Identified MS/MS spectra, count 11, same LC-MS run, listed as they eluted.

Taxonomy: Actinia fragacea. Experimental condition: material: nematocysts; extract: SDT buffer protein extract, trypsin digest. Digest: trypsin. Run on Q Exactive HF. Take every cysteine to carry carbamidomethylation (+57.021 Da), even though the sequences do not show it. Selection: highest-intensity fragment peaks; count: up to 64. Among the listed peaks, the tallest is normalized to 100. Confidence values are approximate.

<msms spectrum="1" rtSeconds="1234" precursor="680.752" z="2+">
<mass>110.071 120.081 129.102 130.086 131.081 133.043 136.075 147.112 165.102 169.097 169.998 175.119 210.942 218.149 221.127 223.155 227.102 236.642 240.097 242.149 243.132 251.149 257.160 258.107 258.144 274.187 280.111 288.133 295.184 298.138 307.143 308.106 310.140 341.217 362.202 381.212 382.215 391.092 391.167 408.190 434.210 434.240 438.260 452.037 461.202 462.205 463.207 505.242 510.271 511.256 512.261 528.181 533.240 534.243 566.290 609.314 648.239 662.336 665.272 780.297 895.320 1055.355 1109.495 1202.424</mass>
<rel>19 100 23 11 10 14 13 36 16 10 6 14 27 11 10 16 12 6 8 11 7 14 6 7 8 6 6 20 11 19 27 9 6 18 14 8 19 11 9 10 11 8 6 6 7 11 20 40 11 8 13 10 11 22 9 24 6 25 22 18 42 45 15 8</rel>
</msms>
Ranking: {"GTFCDDCPTCK": "firm, 99%"}
Theoretical neutral mass: 1359.4894 Da
Backbone bonds with an ion: 9 of 10
Fragment ions: 120.081 = Imm-F, 129.102 = y(1)-H2O, 130.086 = y(1)-NH3, 131.081 = a(2), 133.043 = Imm-C(cam), 147.112 = y(1), 280.111 = int. FC-CO, 288.133 = b(3)-H2O, 307.143 = y(2), 308.106 = int. FC, 391.092 = int. CDD, 391.167 = y(3)-NH3, 408.190 = y(3), 505.242 = y(4), 528.181 = y(8)++, 648.239 = y(5)-NH3, 665.272 = y(5), 780.297 = y(6), 895.320 = y(7), 1055.355 = y(8), 1202.424 = y(9)

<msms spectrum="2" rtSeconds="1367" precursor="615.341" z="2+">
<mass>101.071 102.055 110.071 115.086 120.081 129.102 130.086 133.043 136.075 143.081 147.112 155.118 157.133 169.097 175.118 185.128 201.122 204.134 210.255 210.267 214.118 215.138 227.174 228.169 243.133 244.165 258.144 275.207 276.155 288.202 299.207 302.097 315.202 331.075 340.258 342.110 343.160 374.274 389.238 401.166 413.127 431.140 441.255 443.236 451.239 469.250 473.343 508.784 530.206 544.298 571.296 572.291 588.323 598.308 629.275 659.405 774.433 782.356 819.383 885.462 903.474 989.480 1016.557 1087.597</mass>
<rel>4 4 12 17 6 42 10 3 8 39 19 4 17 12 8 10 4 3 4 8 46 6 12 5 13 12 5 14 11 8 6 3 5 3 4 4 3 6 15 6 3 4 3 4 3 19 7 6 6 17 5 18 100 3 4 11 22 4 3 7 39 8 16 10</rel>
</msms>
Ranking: {"AAALEDADVVKK": "firm, 99%"}
Theoretical neutral mass: 1228.6663 Da
Backbone bonds with an ion: 9 of 11
Fragment ions: 102.055 = Imm-E, 115.086 = a(2), 129.102 = y(1)-H2O, 130.086 = y(1)-NH3, 143.081 = b(2), 147.112 = y(1), 214.118 = b(3), 275.207 = y(2), 302.097 = int. DAD, 374.274 = y(3), 401.166 = int. DADV, 431.140 = int. EDAD, 443.236 = y(8)-H2O++, 473.343 = y(4), 508.784 = y(9)++, 544.298 = y(10)++, 659.405 = y(6), 774.433 = y(7), 885.462 = y(8)-H2O, 903.474 = y(8), 1016.557 = y(9), 1087.597 = y(10)

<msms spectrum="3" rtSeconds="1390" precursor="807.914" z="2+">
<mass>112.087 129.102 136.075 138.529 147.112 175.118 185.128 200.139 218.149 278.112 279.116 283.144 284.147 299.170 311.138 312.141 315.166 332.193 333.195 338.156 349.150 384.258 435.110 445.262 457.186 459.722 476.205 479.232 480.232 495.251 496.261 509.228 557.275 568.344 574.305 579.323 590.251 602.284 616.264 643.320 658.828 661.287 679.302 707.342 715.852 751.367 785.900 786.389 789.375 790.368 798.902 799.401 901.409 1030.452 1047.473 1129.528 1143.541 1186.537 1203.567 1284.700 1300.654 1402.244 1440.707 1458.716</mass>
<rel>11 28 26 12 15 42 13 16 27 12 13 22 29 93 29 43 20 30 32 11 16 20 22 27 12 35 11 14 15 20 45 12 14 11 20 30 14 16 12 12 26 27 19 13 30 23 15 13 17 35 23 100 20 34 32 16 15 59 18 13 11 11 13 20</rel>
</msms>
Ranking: {"LANIGVENTEENRR": "firm, 99%"}
Theoretical neutral mass: 1613.8121 Da
Backbone bonds with an ion: 9 of 13
Fragment ions: 112.087 = Imm-R-NH3, 175.118 = y(1), 185.128 = b(2), 299.170 = b(3), 445.262 = y(3), 459.722 = y(7)++, 557.275 = y(4)-NH3, 568.344 = b(6), 574.305 = y(4), 602.284 = y(10)++, 658.828 = y(11)++, 707.342 = y(12)-NH3++, 715.852 = y(12)++, 751.367 = y(13)++, 786.389 = y(6)-H2O, 798.902 = parent-H2O++, 799.401 = parent-NH3++, 901.409 = y(7)-NH3, 1030.452 = y(8)-NH3, 1047.473 = y(8), 1129.528 = y(9)-NH3, 1186.537 = y(10)-NH3, 1203.567 = y(10), 1440.707 = b(13)

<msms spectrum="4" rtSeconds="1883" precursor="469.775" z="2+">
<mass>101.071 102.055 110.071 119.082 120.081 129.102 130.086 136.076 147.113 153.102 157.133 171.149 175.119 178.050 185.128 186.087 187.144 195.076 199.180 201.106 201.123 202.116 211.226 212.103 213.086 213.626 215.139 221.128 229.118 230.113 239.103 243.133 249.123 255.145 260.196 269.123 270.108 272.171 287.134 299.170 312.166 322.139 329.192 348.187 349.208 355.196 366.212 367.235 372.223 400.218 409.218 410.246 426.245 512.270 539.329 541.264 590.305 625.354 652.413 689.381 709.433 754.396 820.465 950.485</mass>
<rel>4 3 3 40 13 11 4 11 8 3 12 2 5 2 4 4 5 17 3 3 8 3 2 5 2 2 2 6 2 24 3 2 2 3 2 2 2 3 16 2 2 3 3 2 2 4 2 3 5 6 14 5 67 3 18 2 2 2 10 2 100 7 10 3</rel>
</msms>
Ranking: {"TQGLIPGPR": "firm, 99%"}
Theoretical neutral mass: 937.5345 Da
Backbone bonds with an ion: 7 of 8
Fragment ions: 101.071 = Imm-Q, 175.119 = y(1), 186.087 = int. QG, 202.116 = a(2), 212.103 = b(2)-H2O, 213.086 = b(2)-NH3, 213.626 = y(4)++, 230.113 = b(2), 255.145 = y(2)-NH3, 269.123 = b(3)-H2O, 270.108 = b(3)-NH3, 272.171 = y(2), 287.134 = b(3), 299.170 = int. QGL, 312.166 = y(3)-NH3, 329.192 = y(3), 372.223 = a(4), 400.218 = b(4), 409.218 = y(4)-NH3, 426.245 = y(4), 539.329 = y(5), 652.413 = y(6), 709.433 = y(7), 820.465 = y(8)-NH3

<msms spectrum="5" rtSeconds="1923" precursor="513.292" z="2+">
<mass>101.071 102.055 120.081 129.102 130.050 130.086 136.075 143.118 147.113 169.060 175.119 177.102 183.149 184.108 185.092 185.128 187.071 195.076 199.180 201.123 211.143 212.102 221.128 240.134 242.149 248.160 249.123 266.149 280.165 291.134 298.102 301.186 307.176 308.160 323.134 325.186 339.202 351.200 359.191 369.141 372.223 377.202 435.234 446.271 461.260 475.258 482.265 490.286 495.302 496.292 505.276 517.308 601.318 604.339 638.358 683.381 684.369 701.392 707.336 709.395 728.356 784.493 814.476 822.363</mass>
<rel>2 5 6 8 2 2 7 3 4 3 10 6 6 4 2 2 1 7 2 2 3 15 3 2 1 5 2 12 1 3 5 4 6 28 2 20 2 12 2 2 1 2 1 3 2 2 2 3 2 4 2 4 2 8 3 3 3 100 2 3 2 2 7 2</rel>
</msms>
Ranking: {"NPLPSAGTLR": "firm, 99%"}
Theoretical neutral mass: 1024.5665 Da
Backbone bonds with an ion: 6 of 9
Fragment ions: 175.119 = y(1), 183.149 = int. PL-CO, 184.108 = a(2), 185.092 = int. PS, 195.076 = b(2)-NH3, 211.143 = int. PL, 212.102 = b(2), 307.176 = b(3)-H2O, 308.160 = b(3)-NH3, 325.186 = b(3), 351.200 = y(7)++, 372.223 = y(3)-NH3, 446.271 = y(4), 517.308 = y(5), 604.339 = y(6), 683.381 = y(7)-H2O, 684.369 = y(7)-NH3, 701.392 = y(7), 814.476 = y(8)

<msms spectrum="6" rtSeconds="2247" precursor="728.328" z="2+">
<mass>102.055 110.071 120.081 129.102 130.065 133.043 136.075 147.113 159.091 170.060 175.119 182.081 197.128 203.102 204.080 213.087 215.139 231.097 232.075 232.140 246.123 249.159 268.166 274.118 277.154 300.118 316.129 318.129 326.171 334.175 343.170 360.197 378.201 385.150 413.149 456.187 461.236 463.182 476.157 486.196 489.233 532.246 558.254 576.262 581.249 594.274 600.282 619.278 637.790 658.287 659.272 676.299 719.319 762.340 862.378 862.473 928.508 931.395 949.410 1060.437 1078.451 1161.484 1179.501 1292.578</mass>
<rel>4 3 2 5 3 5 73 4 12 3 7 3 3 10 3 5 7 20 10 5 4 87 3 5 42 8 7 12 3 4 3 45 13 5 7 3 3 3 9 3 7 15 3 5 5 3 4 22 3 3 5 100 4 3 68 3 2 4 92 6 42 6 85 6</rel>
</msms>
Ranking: {"YLTESWGSGDQGR": "firm, 99%"}
Theoretical neutral mass: 1454.6426 Da
Backbone bonds with an ion: 11 of 12
Fragment ions: 102.055 = Imm-E, 136.075 = Imm-Y, 159.091 = Imm-W, 175.119 = y(1), 197.128 = int. LT-H2O, 203.102 = int. TE-CO, 213.087 = int. TE-H2O, 215.139 = int. LT, 231.097 = int. TE, 232.140 = y(2), 246.123 = int. SW-CO, 249.159 = a(2), 274.118 = int. SW, 277.154 = b(2), 300.118 = int. TES-H2O, 318.129 = int. TES, 343.170 = y(3)-NH3, 360.197 = y(3), 378.201 = b(3), 489.233 = b(4)-H2O, 532.246 = y(5), 576.262 = b(5)-H2O, 581.249 = y(11)-H2O++, 594.274 = b(5), 619.278 = y(6), 637.790 = y(12)-H2O++, 658.287 = y(7)-H2O, 659.272 = y(7)-NH3, 676.299 = y(7), 719.319 = parent-H2O++, 762.340 = b(6)-H2O, 862.378 = y(8), 931.395 = y(9)-H2O, 949.410 = y(9), 1060.437 = y(10)-H2O, 1078.451 = y(10), 1161.484 = y(11)-H2O, 1179.501 = y(11), 1292.578 = y(12)

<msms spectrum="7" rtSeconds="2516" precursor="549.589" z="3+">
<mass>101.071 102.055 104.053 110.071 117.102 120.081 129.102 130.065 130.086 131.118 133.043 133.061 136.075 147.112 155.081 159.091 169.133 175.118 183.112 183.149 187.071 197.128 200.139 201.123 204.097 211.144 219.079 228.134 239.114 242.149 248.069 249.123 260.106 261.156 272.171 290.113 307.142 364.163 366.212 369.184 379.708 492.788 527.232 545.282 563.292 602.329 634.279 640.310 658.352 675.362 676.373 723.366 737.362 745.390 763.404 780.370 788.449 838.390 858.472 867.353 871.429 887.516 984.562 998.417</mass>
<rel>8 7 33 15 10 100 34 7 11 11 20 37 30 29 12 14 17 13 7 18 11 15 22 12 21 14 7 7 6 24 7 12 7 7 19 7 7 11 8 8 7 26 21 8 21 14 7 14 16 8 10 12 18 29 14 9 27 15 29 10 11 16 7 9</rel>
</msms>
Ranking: {"FENKDEFPLYGCK": "firm, 99%"}
Theoretical neutral mass: 1645.7446 Da
Backbone bonds with an ion: 6 of 12
Fragment ions: 102.055 = Imm-E, 120.081 = Imm-F, 129.102 = y(1)-H2O, 130.086 = y(1)-NH3, 133.043 = Imm-C(cam), 136.075 = Imm-Y, 147.112 = y(1), 249.123 = a(2), 290.113 = y(2)-NH3, 307.142 = y(2), 364.163 = y(3), 369.184 = y(6)++, 634.279 = b(5), 640.310 = y(5), 737.362 = y(6)

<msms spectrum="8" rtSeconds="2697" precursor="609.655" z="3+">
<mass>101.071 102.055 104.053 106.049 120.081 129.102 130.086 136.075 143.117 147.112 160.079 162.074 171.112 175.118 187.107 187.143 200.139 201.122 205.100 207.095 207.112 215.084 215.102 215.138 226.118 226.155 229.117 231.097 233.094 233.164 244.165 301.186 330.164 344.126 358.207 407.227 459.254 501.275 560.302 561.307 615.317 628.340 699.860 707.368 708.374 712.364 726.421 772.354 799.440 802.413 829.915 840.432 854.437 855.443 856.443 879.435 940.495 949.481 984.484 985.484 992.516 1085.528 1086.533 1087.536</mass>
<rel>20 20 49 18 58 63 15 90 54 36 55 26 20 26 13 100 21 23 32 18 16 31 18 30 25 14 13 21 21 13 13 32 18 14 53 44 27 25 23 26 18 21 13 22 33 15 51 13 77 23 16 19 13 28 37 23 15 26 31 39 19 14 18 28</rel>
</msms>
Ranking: {"TIDVIDIESDPKPQTR": "good, 90%"}
Theoretical neutral mass: 1825.9422 Da
Backbone bonds with an ion: 7 of 15
Fragment ions: 101.071 = Imm-Q, 102.055 = Imm-E, 175.118 = y(1), 187.143 = a(2), 215.138 = b(2), 330.164 = b(3), 501.275 = y(4), 699.860 = y(12)++, 712.364 = b(13)++, 726.421 = y(6), 854.437 = y(15)-H2O++
Probably mixed in: MTEFFTTGPGK, 2+, precursor 608.29. Ions: 147.112 = y(1), 233.094 = b(2), 301.186 = y(3), 358.207 = y(4), 459.254 = y(5), 560.302 = y(6), 707.368 = y(7)

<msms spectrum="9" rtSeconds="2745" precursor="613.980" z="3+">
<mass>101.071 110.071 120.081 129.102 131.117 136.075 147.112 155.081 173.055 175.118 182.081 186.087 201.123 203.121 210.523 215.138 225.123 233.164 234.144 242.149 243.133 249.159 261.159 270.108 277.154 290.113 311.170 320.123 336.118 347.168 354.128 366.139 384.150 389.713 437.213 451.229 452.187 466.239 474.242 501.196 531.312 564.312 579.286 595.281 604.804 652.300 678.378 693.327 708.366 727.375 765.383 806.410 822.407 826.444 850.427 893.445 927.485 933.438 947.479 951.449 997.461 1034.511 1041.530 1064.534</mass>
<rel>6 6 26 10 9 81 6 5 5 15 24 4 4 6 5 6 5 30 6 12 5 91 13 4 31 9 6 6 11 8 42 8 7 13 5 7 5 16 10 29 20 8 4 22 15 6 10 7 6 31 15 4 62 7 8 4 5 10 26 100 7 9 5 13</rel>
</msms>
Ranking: {"IQAEHNISPGDFPSLSK": "firm, 99%"}
Theoretical neutral mass: 1838.9163 Da
Backbone bonds with an ion: 10 of 16
Fragment ions: 101.071 = Imm-Q, 110.071 = Imm-H, 120.081 = Imm-F, 129.102 = y(1)-H2O, 147.112 = y(1), 225.123 = b(2)-NH3, 234.144 = y(2), 242.149 = b(2), 347.168 = b(6)++, 474.242 = y(9)++, 531.312 = y(5), 579.286 = b(5), 678.378 = y(6), 693.327 = b(6), 806.410 = b(7), 850.427 = y(8), 893.445 = b(8), 947.479 = y(9), 1034.511 = y(10)
Probably mixed in: YLEGGIESGFR, 2+, precursor 614.30. Ions: 175.118 = y(1), 277.154 = b(2), 466.239 = y(4), 595.281 = y(5), 708.366 = y(6), 765.383 = y(7), 822.407 = y(8), 951.449 = y(9), 1064.534 = y(10)

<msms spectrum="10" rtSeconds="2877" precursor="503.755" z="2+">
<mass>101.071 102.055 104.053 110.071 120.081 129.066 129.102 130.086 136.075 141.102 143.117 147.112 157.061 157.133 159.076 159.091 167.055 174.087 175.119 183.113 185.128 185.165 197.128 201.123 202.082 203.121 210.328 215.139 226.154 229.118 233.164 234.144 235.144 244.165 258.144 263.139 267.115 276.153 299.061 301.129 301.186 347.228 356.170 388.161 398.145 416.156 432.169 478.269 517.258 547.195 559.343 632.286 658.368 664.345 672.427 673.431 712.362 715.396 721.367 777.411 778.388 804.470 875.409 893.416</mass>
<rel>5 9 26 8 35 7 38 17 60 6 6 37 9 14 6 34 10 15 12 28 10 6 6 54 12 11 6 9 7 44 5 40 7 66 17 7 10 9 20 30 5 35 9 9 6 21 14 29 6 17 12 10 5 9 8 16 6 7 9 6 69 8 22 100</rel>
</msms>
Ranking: {"IDGGWMLSK": "firm, 99%"}
Theoretical neutral mass: 1005.4954 Da
Backbone bonds with an ion: 8 of 8
Fragment ions: 104.053 = Imm-M, 129.102 = y(1)-H2O, 130.086 = y(1)-NH3, 147.112 = y(1), 159.091 = Imm-W, 201.123 = a(2), 229.118 = b(2), 234.144 = y(2), 258.144 = a(3), 301.129 = int. GGW, 347.228 = y(3), 416.156 = int. DGGW, 432.169 = int. GGWM, 478.269 = y(4), 664.345 = y(5), 721.367 = y(6), 778.388 = y(7), 875.409 = y(8)-H2O, 893.416 = y(8)

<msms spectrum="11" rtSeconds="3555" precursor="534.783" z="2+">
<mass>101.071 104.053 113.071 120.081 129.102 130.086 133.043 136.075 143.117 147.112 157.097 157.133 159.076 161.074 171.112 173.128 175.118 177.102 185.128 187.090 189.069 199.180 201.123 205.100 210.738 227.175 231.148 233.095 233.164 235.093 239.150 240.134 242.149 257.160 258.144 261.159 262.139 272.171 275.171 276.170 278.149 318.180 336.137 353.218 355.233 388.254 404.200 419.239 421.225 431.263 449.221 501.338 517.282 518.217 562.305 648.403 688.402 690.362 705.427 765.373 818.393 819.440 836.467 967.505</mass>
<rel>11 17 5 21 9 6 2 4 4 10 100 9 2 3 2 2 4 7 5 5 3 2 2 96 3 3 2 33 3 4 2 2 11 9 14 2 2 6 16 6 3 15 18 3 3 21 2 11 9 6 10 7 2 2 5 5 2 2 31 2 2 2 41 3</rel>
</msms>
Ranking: {"TMMGFILQK": "firm, 99%"}
Theoretical neutral mass: 1067.5508 Da
Backbone bonds with an ion: 8 of 8
Fragment ions: 101.071 = Imm-Q, 104.053 = Imm-M, 120.081 = Imm-F, 129.102 = y(1)-H2O, 130.086 = y(1)-NH3, 147.112 = y(1), 161.074 = int. MG-CO, 189.069 = int. MG, 199.180 = int. IL-CO, 205.100 = a(2), 227.175 = int. IL, 233.095 = b(2), 233.164 = int. FI-CO, 242.149 = int. LQ, 257.160 = y(2)-H2O, 258.144 = y(2)-NH3, 261.159 = int. FI, 275.171 = y(2), 318.180 = int. GFI, 336.137 = a(3), 353.218 = y(6)++, 355.233 = int. ILQ, 388.254 = y(3), 431.263 = int. GFIL, 449.221 = int. MGFI, 501.338 = y(4), 648.403 = y(5), 688.402 = y(6)-NH3, 705.427 = y(6), 819.440 = y(7)-NH3, 836.467 = y(7), 967.505 = y(8)